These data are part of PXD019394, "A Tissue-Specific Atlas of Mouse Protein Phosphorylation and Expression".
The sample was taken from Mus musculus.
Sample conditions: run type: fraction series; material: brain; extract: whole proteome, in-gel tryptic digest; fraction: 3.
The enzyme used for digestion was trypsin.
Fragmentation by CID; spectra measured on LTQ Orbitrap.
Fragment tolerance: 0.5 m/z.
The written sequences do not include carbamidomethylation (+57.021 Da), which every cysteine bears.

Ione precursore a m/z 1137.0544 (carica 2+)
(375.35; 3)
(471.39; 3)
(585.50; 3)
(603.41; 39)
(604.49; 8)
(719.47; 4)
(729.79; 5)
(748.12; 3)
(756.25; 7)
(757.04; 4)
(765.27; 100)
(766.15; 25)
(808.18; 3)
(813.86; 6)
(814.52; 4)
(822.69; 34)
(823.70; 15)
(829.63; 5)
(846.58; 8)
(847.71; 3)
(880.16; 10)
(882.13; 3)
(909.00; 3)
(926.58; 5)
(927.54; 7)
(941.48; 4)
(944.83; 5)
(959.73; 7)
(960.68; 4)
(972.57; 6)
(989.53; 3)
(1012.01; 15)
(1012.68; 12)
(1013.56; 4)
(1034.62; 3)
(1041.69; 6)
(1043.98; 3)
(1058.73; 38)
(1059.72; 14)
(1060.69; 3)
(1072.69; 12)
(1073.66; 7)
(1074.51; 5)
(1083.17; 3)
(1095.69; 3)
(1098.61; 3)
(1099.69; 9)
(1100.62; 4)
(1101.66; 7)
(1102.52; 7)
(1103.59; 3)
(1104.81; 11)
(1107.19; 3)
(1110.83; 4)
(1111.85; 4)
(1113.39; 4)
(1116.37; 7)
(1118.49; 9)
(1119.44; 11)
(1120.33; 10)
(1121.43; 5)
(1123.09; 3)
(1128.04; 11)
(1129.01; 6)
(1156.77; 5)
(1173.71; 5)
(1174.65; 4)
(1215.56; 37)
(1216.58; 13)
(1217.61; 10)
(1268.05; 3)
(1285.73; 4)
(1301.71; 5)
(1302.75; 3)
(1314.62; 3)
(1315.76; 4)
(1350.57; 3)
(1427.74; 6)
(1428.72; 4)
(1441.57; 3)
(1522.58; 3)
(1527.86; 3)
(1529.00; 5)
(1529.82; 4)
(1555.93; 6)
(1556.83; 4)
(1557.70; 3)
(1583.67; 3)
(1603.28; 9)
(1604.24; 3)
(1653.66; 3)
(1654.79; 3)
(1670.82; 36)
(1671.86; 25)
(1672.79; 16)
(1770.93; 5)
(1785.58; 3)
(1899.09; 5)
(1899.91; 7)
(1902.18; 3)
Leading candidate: AVQSEDDARQDVIQDVEISR
Confidence: 99%
PTMs: none; Elemental formula: C92H153N29O38; Intensity explained: 52%; Bond coverage: 12 of 19; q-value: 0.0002; Protein's organism: Mus musculus; Measured neutral mass: 2272.094 Da
Fragment matches: 375.35 y3; 603.41 y5; 846.58 y7; 1058.73 y9; 1173.71 y10; 1301.71 y11; 1529.00 y13; 765.27 y13++; 822.69 y14++; 880.16 y15++; 1101.66 y19++; 972.57 b9; 1215.56 b11; 1314.62 b12; 1427.74 b13; 1555.93 b14; 1670.82 b15; 1128.04 parent-H2O++; 604.49 y5 13C; 847.71 y7 13C; 1059.72 y9 13C; 1174.65 y10 13C; 1216.58 b11 13C; 1302.75 y11 13C; 1428.72 b13 13C; 1529.82 y13 13C; 1556.83 b14 13C; 1671.86 b15 13C